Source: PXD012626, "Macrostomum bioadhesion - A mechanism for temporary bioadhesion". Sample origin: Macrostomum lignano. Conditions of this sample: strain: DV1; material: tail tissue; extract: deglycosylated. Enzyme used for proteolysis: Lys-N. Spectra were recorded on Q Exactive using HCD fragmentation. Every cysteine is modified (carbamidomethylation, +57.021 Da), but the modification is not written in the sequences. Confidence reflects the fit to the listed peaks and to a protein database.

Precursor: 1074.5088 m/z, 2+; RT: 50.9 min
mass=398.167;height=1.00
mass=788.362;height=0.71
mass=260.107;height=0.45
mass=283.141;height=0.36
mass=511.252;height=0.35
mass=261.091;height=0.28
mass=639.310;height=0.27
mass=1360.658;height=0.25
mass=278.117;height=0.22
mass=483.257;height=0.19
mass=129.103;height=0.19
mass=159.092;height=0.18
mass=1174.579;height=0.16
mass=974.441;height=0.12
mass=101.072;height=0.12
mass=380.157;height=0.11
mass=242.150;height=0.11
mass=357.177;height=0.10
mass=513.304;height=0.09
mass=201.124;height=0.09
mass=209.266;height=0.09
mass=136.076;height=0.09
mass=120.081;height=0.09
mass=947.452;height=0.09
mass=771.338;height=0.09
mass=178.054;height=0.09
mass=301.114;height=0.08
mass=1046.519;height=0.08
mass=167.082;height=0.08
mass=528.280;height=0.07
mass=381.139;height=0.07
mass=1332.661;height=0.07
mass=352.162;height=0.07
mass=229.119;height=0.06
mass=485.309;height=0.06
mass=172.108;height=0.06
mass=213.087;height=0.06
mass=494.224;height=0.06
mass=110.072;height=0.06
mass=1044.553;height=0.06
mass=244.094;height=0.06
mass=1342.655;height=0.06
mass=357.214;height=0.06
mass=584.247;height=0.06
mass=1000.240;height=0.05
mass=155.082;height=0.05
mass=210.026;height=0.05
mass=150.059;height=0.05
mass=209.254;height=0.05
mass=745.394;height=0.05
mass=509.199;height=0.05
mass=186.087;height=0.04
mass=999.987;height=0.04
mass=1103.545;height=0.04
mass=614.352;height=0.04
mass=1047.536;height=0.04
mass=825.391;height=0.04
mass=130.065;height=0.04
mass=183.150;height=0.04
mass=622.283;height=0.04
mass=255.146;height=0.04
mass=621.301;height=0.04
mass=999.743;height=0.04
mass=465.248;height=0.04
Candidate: KIDGVTMSDVGAWPGQDIQM 99%
Modifications: none; Error: +0.1 ppm
Identified fragments:
101.07	imm. Q
150.06	y1+
159.09	imm. W
260.11	y2-H2O+
261.09	y2-NH3+
278.12	y2+
283.14	int(PGQ)
301.11	int(GQD)
357.18	int(QDI)
357.21	b3+
398.17	int(PGQD)
485.31	a5+
511.25	int(PGQDI)
513.30	b5+
614.35	b6+
639.31	int(PGQDIQ)
745.39	b7+
771.34	y7-NH3+
788.36	y7+
947.45	b9+
974.44	y8+
999.99	b19++
1046.52	b10+
1103.55	b11+
1174.58	b12+
1332.66	a13+
1342.66	b13-H2O+
1360.66	b13+